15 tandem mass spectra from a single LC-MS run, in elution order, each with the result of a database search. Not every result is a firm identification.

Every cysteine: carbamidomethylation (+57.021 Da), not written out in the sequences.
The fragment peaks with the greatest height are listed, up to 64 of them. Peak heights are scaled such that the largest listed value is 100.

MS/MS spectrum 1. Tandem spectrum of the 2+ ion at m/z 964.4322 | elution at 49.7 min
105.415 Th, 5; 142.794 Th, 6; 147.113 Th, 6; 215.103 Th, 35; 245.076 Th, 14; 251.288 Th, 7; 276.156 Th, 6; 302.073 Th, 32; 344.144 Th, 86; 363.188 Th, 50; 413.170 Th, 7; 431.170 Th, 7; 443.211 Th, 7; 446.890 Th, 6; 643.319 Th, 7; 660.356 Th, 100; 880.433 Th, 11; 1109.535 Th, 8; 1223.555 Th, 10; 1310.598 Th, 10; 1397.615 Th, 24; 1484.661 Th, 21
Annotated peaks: 147.113 (y(1)); 276.156 (y(2)); 363.188 (y(3)); 660.356 (y(6)); 880.433 (y(8)); 1223.555 (y(12)); 1310.598 (y(13)); 1397.615 (y(14)); 1484.661 (y(15)); 215.103 (b(2)); 344.144 (b(3)); 443.211 (b(4)); 643.319 (y(6)-NH3); 245.076 (int DE)
Proposed sequence: VDEVSSSNGGN[Deamidated]GYPSISEK isolated at M+1
Confidence in the match: 50%
Competing matches: VDEVSSSN[Deamidated]GGNGYPSISEK isolated at M+1 (confidence 40%)

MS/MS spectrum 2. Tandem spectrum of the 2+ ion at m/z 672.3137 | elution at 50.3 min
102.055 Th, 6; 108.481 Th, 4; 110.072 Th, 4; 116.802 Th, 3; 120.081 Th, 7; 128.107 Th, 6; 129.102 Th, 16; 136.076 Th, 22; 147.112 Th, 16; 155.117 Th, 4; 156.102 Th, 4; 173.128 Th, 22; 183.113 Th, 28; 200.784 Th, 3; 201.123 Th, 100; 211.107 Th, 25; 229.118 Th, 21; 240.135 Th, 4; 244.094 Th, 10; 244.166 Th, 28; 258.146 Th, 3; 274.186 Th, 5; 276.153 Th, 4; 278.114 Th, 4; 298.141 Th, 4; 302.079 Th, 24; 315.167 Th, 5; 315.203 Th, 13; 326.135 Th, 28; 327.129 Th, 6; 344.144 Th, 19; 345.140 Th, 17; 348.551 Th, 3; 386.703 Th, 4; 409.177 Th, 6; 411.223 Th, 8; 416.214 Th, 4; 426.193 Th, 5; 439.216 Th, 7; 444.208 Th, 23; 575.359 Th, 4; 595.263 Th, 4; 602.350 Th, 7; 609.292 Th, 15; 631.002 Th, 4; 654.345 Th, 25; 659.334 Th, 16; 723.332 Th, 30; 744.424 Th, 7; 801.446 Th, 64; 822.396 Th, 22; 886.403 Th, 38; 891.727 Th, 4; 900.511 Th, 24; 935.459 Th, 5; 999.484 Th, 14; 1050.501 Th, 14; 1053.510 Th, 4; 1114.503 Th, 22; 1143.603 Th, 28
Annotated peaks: 147.112 (y(1)); 276.153 (y(2)); 609.292 (y(5)); 723.332 (y(6)); 886.403 (y(7)); 999.484 (y(8)); 1114.503 (y(9)); 229.118 (b(2)); 344.144 (b(3)); 129.102 (y(1)-H2O); 258.146 (y(2)-H2O); 659.334 (y(6)-CH4SO); 822.396 (y(7)-CH4SO); 1050.501 (y(9)-CH4SO); 211.107 (b(2)-H2O); 326.135 (b(3)-H2O); 439.216 (b(4)-H2O); 102.055 (a(1)); 201.123 (a(2)); 278.114 (int YN); 136.076 (imm. Y)
Proposed sequence: EVDLYNSM[Oxidation]VEK isolated at M+1
Confidence in the match: 99%

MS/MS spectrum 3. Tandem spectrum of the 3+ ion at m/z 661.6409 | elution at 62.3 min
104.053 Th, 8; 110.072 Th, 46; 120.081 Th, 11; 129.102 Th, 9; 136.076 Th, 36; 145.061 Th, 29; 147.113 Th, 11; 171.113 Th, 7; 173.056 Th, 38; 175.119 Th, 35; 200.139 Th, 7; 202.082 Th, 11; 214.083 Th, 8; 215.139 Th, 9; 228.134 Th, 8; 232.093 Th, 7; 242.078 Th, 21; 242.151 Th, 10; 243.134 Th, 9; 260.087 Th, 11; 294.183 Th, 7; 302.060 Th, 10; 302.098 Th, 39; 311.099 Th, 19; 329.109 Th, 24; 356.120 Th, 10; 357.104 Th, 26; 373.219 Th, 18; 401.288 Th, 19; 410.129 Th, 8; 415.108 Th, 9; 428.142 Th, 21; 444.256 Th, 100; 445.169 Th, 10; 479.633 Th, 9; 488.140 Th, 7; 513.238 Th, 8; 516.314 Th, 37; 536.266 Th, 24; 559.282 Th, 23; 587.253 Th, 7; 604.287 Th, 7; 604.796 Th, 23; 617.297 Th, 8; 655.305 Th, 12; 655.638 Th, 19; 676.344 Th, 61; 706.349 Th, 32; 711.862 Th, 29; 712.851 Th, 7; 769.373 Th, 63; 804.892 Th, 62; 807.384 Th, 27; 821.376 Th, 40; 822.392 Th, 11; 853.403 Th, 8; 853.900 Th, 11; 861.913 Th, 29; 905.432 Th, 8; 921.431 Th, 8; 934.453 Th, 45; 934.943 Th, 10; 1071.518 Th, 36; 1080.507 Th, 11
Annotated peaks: 175.119 (y(1)); 373.219 (y(3)); 444.256 (y(4)); 559.282 (y(5)); 706.349 (y(6)); 821.376 (y(7)); 934.453 (y(8)); 1071.518 (y(9)); 536.266 (y(9)++); 604.796 (y(10)++); 711.862 (y(12)++); 769.373 (y(13)++); 804.892 (y(14)++); 861.913 (y(15)++); 905.432 (y(16)++); 173.056 (b(2)); 260.087 (b(3)); 445.169 (b(5)); 853.403 (y(15)-NH3++); 242.078 (b(3)-H2O); 356.120 (b(4)-H2O); 357.104 (b(4)-NH3); 428.142 (b(5)-NH3); 145.061 (a(2)); 232.093 (a(3)); 655.305 (precursor-H2O+++); 655.638 (precursor-NH3+++); 202.082 (int SN); 215.139 (int TL); 110.072 (imm. H); 120.081 (imm. F); 853.900 (y(15)-NH3++ M+1)
Proposed sequence: N[Deamidated]GSNADTLHHLDFDAPTR isolated at M+1
Confidence in the match: 90%

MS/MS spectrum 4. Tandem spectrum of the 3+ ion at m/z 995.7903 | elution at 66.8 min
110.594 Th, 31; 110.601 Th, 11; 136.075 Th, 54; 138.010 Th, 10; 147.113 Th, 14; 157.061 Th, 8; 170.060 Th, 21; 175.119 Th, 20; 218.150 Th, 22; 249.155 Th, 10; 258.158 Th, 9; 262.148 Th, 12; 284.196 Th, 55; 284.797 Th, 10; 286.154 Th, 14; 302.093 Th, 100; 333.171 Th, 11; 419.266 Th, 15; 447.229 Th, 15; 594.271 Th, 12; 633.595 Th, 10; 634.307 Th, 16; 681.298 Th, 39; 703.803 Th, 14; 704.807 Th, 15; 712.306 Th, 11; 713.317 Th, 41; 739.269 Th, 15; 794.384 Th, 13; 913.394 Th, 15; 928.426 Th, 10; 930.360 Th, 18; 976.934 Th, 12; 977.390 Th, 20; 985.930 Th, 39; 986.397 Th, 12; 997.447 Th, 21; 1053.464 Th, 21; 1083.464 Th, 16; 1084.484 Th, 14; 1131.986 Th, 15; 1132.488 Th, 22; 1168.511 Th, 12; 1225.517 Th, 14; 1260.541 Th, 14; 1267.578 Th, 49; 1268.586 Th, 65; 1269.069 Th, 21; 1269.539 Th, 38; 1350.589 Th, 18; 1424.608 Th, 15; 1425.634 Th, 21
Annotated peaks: 147.113 (y(1)); 218.150 (y(2)); 333.171 (y(3)); 913.394 (y(8)); 1267.578 (y(12)); 634.307 (y(12)++); 1131.986 (y(21)++); 284.196 (b(3)); 136.075 (imm. Y); 1132.488 (y(21)++ M+1); 1268.586 (y(12) M+1)
Proposed sequence: LGIYSDAGTLTCSQTM[Oxidation]PGSLGHEEQDAK isolated at M+3
Confidence in the match: 60%
Competing matches: LGIYSDAGTLTCSQ[Deamidated]TM[Oxidation]PGSLGHEEQDAK isolated at M+2 (confidence 30%)
The extra dalton could be deamidation or an isotope peak.

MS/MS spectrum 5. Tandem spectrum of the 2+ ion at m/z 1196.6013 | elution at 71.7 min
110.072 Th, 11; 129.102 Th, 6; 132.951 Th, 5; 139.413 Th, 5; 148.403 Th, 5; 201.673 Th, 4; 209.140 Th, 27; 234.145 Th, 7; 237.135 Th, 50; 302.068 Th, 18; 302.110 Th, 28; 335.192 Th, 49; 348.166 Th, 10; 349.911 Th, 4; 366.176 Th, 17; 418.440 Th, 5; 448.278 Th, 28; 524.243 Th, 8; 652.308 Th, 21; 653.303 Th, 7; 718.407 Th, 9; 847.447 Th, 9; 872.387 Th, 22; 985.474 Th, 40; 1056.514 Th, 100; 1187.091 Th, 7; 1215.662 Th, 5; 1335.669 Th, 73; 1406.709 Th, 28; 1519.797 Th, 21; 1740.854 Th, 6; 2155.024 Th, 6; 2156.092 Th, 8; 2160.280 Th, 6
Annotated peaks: 234.145 (y(2)); 335.192 (y(3)); 448.278 (y(4)); 718.407 (y(7)); 847.447 (y(8)); 1335.669 (y(12)); 1406.709 (y(13)); 1519.797 (y(14)); 2155.024 (y(20)); 237.135 (b(2)); 366.176 (b(3)); 524.243 (b(5)); 652.308 (b(6)); 872.387 (b(8)); 985.474 (b(9)); 1056.514 (b(10)); 129.102 (y(1)-H2O); 348.166 (b(3)-H2O); 209.140 (a(2)); 1187.091 (precursor-H2O++); 110.072 (imm. H)
Proposed sequence: HVEGTQGYLAPEYVENGVITSK isolated at M+1
Confidence in the match: 99%

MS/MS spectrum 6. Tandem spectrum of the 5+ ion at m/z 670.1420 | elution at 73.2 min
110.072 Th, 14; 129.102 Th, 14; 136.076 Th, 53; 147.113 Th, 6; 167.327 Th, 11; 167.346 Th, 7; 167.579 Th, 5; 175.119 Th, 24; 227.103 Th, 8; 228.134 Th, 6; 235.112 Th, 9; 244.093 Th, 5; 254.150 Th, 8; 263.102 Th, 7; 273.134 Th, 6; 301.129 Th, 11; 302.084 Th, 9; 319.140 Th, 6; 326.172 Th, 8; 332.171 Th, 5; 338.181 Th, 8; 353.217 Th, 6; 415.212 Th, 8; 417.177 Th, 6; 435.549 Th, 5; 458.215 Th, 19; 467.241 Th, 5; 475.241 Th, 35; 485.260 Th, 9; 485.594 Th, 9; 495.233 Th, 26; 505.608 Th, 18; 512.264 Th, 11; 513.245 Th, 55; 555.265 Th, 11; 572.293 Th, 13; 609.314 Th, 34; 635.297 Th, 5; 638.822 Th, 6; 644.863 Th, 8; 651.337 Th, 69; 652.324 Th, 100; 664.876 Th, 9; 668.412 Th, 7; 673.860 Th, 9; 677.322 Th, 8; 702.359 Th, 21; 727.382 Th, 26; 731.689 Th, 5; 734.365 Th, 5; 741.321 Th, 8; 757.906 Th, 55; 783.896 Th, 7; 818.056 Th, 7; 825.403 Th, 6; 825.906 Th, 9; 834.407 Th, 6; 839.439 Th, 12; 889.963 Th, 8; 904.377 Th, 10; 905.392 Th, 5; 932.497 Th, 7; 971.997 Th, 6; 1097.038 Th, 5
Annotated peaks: 147.113 (y(1)); 932.497 (y(8)); 644.863 (y(12)++); 757.906 (y(14)++); 505.608 (y(14)+++); 839.439 (y(15)++); 889.963 (y(16)++); 435.549 (b(12)+++); 702.359 (b(13)++); 783.896 (b(14)++); 834.407 (b(15)++); 129.102 (y(1)-H2O); 825.403 (b(15)-H2O++); 825.906 (b(15)-NH3++); 254.150 (int VPG); 326.172 (int PEV); 353.217 (int VPGV); 110.072 (imm. H); 136.076 (imm. Y)
Proposed sequence: HGHVDYDKVPGVVYTYPEVASVGKTEEQLK isolated at M+2
Confidence in the match: 85%

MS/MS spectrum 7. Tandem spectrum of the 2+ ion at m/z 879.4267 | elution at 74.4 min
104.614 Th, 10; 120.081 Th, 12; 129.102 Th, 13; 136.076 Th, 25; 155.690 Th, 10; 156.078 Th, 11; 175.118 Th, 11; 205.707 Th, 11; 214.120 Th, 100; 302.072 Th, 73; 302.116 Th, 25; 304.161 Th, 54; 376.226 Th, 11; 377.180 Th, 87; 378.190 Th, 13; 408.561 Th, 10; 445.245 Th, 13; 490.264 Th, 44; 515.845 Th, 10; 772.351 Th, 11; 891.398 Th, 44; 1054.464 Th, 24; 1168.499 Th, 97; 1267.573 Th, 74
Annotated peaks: 175.118 (y(1)); 304.161 (y(2)); 891.398 (y(7)); 1054.464 (y(8)); 1168.499 (y(9)); 1267.573 (y(10)); 772.351 (y(12)++); 214.120 (b(2)); 377.180 (b(3)); 490.264 (b(4)); 136.076 (imm. Y)
Proposed sequence: VNYLVNYNVQMDER isolated at M+1
Confidence in the match: 99%

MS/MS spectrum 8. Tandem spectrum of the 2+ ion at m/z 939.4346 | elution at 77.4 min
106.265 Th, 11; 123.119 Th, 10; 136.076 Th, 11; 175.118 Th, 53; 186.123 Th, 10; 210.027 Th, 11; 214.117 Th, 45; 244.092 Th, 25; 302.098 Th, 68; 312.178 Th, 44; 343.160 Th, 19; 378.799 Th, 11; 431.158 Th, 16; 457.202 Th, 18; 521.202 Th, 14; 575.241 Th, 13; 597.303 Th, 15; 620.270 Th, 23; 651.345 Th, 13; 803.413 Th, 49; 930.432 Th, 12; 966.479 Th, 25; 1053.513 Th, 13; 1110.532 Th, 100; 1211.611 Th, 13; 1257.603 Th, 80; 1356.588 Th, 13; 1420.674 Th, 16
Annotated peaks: 175.118 (y(1)); 312.178 (y(2)); 803.413 (y(7)); 966.479 (y(8)); 1053.513 (y(9)); 1110.532 (y(10)); 1257.603 (y(11)); 1420.674 (y(12)); 214.117 (b(2)); 343.160 (b(3)); 457.202 (b(4)); 620.270 (b(5)); 186.123 (a(2)); 930.432 (precursor-NH3++); 244.092 (int NE); 521.202 (int NENY); 136.076 (imm. Y)
Proposed sequence: VNENYFGSYSSFGIHR isolated at M+1
Confidence in the match: 99%

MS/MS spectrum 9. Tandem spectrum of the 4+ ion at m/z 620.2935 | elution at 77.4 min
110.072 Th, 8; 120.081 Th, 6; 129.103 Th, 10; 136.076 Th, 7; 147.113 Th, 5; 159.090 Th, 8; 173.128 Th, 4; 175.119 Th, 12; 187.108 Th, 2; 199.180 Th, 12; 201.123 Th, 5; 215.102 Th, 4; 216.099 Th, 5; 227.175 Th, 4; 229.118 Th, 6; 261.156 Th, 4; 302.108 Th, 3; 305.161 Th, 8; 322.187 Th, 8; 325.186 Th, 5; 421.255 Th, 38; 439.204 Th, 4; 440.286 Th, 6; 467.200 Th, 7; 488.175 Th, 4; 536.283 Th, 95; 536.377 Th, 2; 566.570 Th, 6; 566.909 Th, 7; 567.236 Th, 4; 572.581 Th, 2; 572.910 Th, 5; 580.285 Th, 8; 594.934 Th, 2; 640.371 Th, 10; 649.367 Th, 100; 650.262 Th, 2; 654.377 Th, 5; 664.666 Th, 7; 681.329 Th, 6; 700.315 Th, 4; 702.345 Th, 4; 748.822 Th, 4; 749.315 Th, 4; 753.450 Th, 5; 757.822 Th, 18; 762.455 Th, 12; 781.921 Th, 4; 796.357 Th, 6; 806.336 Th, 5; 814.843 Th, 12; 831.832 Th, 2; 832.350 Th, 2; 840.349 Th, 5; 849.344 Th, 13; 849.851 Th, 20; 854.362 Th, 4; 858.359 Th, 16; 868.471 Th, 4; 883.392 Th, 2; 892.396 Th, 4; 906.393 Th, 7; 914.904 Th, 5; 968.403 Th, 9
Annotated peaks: 175.119 (y(1)); 322.187 (y(2)); 421.255 (y(3)); 536.283 (y(4)); 649.367 (y(5)); 325.186 (y(5)++); 762.455 (y(6)); 216.099 (b(2)); 467.200 (b(4)); 580.285 (b(5)); 681.329 (b(6)); 796.357 (b(7)); 968.403 (b(9)); 700.315 (b(13)++); 757.822 (b(14)++); 814.843 (b(15)++); 858.359 (b(16)++); 572.581 (b(16)+++); 914.904 (b(17)++); 305.161 (y(2)-NH3); 748.822 (b(14)-H2O++); 749.315 (b(14)-NH3++); 806.336 (b(15)-NH3++); 849.344 (b(16)-H2O++); 849.851 (b(16)-NH3++); 906.393 (b(17)-NH3++); 439.204 (a(4)); 173.128 (int SL-CO); 187.108 (int DV-CO); 199.180 (int LI-CO); 201.123 (int SL); 215.102 (int DV); 227.175 (int LI); 229.118 (int ID); 110.072 (imm. H); 120.081 (imm. F); 572.910 (b(16)+++ M+1)
Proposed sequence: SQNHLTN[Deamidated]GDKTDSDNSLIDVFR isolated at M+1
Confidence in the match: 90%

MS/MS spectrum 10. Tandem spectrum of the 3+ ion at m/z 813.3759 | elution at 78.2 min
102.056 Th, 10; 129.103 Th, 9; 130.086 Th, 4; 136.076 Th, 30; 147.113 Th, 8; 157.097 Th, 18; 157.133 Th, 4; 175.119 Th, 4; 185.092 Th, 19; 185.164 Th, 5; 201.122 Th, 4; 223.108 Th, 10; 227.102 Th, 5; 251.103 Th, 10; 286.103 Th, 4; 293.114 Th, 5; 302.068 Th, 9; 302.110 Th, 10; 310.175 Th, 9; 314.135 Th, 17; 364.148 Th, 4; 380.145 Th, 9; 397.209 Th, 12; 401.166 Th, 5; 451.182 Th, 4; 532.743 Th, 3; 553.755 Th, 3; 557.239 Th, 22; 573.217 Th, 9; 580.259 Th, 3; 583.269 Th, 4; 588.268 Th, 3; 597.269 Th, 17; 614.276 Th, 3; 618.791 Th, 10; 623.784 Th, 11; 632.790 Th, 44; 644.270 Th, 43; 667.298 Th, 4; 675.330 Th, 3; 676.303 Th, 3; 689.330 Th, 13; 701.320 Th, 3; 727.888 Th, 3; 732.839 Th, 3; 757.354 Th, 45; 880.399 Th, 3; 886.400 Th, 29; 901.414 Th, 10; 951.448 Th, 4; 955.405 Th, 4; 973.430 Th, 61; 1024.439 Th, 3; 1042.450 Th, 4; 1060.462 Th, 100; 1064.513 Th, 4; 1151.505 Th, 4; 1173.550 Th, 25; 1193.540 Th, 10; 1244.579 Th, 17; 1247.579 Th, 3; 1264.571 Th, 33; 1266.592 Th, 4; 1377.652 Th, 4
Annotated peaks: 147.113 (y(1)); 310.175 (y(2)); 397.209 (y(3)); 557.239 (y(4)); 644.270 (y(5)); 757.354 (y(6)); 886.400 (y(7)); 973.430 (y(8)); 1060.462 (y(9)); 1173.550 (y(10)); 1244.579 (y(11)); 185.092 (b(2)); 314.135 (b(3)); 401.166 (b(4)); 573.217 (b(6)); 532.743 (b(10)++); 1193.540 (b(11)); 597.269 (b(11)++); 1264.571 (b(12)); 632.790 (b(12)++); 1377.652 (b(13)); 689.330 (b(13)++); 732.839 (b(14)++); 129.103 (y(1)-H2O); 130.086 (y(1)-NH3); 1042.450 (y(9)-H2O); 614.276 (y(11)-NH3++); 588.268 (b(11)-H2O++); 623.784 (b(12)-H2O++); 157.097 (a(2)); 201.122 (int IS); 223.108 (int SY-CO); 227.102 (int PE); 251.103 (int SY); 293.114 (int YE); 364.148 (int YEA); 380.145 (int SYE); 451.182 (int SYEA); 102.056 (imm. E); 136.076 (imm. Y)
Proposed sequence: SPESGDKISYEALSSEISCSYK isolated at M+1
Confidence in the match: 99%

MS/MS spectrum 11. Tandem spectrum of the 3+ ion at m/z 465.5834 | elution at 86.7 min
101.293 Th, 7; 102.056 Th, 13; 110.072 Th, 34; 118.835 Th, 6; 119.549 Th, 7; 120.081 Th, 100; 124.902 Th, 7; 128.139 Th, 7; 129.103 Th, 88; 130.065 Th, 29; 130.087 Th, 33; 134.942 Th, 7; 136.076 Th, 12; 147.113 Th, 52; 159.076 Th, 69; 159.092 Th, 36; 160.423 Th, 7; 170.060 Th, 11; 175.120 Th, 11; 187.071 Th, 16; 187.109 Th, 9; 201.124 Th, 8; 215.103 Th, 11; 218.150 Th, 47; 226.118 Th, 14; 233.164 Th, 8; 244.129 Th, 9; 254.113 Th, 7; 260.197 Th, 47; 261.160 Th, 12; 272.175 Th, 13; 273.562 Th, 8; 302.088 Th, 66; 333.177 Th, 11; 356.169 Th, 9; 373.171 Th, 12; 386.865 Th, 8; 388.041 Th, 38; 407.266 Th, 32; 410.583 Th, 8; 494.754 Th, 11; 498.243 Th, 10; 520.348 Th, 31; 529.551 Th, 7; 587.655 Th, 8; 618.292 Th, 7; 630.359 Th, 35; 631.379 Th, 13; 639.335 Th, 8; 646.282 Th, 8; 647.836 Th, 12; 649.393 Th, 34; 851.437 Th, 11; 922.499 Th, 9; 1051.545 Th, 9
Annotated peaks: 147.113 (y(1)); 260.197 (y(2)); 407.266 (y(3)); 520.348 (y(4)); 649.393 (y(5)); 922.499 (y(7)); 1051.545 (y(8)); 647.836 (y(10)++); 215.103 (b(2)); 129.103 (y(1)-H2O); 130.087 (y(1)-NH3); 631.379 (y(5)-H2O); 187.109 (a(2)); 373.171 (int DKE); 102.056 (imm. E); 120.081 (imm. F); 159.092 (imm. W)
Proposed sequence: VDKESWELFLK isolated at M+1
Confidence in the match: 99%

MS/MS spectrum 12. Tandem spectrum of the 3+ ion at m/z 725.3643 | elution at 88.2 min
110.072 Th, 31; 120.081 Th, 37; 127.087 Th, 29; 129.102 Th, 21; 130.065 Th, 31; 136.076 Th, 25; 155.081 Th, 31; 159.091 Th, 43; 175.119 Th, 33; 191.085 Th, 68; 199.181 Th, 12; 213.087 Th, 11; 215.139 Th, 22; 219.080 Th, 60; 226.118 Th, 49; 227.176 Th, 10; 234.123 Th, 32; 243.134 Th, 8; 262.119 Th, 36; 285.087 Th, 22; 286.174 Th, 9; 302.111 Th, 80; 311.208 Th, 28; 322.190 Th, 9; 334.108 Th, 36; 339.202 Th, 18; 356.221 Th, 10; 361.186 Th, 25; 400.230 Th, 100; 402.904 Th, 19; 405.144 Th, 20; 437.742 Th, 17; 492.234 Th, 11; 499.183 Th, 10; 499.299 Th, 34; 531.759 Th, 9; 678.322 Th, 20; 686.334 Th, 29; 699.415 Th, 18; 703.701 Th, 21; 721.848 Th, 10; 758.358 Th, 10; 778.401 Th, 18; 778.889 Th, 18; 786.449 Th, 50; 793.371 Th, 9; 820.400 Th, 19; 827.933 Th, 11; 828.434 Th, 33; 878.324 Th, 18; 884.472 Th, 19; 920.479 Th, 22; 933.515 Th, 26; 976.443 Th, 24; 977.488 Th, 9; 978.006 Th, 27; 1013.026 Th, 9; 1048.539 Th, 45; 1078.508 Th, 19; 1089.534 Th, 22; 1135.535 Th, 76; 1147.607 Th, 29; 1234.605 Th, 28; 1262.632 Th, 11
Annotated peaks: 175.119 (y(1)); 492.234 (y(4)); 678.322 (y(5)); 1078.508 (y(9)); 1135.535 (y(10)); 1234.605 (y(11)); 686.334 (y(12)++); 721.848 (y(13)++); 778.401 (y(14)++); 827.933 (y(15)++); 884.472 (y(16)++); 977.488 (y(18)++); 1013.026 (y(19)++); 219.080 (b(2)); 334.108 (b(3)); 405.144 (b(4)); 155.081 (b(2)-CH4SO); 920.479 (b(9)-H2O); 191.085 (a(2)); 322.190 (int IAH); 110.072 (imm. H); 159.091 (imm. W); 828.434 (y(15)++ M+1)
Proposed sequence: M[Oxidation]ADALVIAHVGGTELWESTR isolated at M+2
Confidence in the match: 99%

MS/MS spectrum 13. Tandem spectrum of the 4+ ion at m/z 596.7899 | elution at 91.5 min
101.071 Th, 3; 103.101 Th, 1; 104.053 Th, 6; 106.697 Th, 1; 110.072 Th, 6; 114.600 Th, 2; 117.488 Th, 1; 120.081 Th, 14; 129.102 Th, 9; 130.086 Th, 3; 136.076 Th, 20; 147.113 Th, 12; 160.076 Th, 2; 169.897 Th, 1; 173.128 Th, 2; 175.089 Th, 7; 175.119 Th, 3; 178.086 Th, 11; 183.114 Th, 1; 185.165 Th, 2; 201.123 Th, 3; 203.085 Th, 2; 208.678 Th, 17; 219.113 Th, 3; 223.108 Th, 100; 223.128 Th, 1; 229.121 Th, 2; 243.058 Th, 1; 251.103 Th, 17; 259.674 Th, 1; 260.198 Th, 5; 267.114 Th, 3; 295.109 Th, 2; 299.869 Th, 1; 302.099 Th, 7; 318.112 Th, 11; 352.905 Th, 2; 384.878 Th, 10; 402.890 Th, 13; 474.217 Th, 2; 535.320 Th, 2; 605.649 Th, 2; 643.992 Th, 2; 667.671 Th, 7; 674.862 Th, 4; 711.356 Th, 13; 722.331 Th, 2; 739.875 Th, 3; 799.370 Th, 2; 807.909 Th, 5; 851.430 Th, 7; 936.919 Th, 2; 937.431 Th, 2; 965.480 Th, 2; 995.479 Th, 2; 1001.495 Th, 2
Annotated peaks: 147.113 (y(1)); 260.198 (y(2)); 535.320 (y(4)); 674.862 (y(11)++); 807.909 (y(13)++); 851.430 (y(14)++); 605.649 (y(15)+++); 965.480 (y(16)++); 643.992 (y(16)+++); 667.671 (y(17)+++); 711.356 (y(18)+++); 251.103 (b(2)); 129.102 (y(1)-H2O); 130.086 (y(1)-NH3); 223.108 (a(2)); 173.128 (int LS-CO); 175.089 (int MA-CO); 183.114 (int LS-H2O); 201.123 (int LS); 203.085 (int MA); 219.113 (int AF); 267.114 (int YM-CO); 295.109 (int YM); 318.112 (int MAD); 101.071 (imm. Q); 104.053 (imm. M); 110.072 (imm. H); 120.081 (imm. F); 136.076 (imm. Y)
Proposed sequence: SYMADLSHEIRENETAFQIK isolated at M+2
Confidence in the match: 60%
Competing matches: SYMADLSHEIRENETAFQLK isolated at M+2 (confidence 40%)
The sequence fits with Ile and with Leu.

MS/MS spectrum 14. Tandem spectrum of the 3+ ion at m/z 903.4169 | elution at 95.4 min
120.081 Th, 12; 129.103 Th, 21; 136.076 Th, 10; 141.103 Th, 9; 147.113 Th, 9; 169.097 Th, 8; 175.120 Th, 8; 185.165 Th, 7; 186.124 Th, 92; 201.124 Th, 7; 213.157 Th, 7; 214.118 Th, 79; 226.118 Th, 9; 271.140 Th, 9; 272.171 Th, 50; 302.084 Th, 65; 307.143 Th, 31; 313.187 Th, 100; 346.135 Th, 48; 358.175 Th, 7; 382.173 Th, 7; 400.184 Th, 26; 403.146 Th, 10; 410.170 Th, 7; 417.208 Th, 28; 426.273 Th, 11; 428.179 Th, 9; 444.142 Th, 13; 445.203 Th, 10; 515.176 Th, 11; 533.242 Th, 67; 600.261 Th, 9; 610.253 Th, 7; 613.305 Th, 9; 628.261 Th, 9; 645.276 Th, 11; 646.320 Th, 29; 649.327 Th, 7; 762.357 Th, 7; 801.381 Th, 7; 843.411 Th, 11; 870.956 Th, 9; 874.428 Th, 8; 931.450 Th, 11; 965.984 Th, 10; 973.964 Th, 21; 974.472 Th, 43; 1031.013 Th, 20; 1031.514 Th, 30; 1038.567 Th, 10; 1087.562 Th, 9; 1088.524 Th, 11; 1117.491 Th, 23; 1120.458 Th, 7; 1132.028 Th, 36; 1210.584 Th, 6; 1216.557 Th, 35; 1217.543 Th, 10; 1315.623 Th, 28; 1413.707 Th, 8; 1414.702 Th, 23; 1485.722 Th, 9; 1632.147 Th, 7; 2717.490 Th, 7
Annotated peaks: 175.120 (y(1)); 272.171 (y(2)); 649.327 (y(5)); 843.411 (y(7)); 1117.491 (y(9)); 1216.557 (y(10)); 1315.623 (y(11)); 1414.702 (y(12)); 1485.722 (y(13)); 874.428 (y(15)++); 1088.524 (y(19)++); 1132.028 (y(20)++); 346.135 (b(4)); 445.203 (b(5)); 600.261 (y(10)-NH3++); 428.179 (b(5)-NH3); 417.208 (a(5)); 271.140 (int NGV); 358.175 (int SNGV); 403.146 (int SGEE); 120.081 (imm. F)
Proposed sequence: SSNGVSGEEIFDAVVVCNGHFTEPR isolated at M+1
Confidence in the match: 98%

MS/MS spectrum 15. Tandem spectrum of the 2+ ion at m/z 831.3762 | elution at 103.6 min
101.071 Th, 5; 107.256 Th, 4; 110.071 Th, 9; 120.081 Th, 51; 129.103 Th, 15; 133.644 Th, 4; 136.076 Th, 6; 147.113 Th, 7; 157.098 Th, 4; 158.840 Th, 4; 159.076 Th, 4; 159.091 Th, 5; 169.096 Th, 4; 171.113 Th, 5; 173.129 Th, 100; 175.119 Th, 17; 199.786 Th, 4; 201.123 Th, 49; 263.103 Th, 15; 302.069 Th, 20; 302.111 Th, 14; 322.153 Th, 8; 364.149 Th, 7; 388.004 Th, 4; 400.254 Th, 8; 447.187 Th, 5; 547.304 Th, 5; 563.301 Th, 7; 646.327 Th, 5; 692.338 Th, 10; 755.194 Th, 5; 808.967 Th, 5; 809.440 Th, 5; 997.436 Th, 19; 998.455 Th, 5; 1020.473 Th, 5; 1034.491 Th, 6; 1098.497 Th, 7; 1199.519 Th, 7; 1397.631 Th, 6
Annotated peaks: 175.119 (y(1)); 322.153 (y(2)); 563.301 (y(4)); 692.338 (y(5)); 997.436 (y(7)); 1098.497 (y(8)); 1199.519 (y(9)); 201.123 (b(2)); 447.187 (y(6)-NH3++); 1034.491 (y(8)-CH4SO); 1397.631 (y(11)-CH4SO); 173.129 (a(2)); 263.103 (int FD); 364.149 (int FDT); 101.071 (imm. Q); 120.081 (imm. F); 159.091 (imm. W)
Proposed sequence: TVFDTTSW[Dioxidation]EQLM[Oxidation]R
Confidence in the match: 90%

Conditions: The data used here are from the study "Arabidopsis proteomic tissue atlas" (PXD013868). The specimen is from Arabidopsis thaliana. Atlas of the proteome and phosphoproteome of 30 tissues of Arabidopsis thaliana Col-0, with protein complex profiling by size-exclusion chromatography in leaf, flower and root, and a seed protein chase experiment with cycloheximide or MG132 over 8 to 24 h. Each sample was deeply fractionated offline, so runs are fractions of samples. Conditions of this sample: strain: Columbia-0; genotype: wild type. The proteins underwent trypsin digestion. Spectra were acquired by HCD fragmentation; the instrument was Q Exactive HF.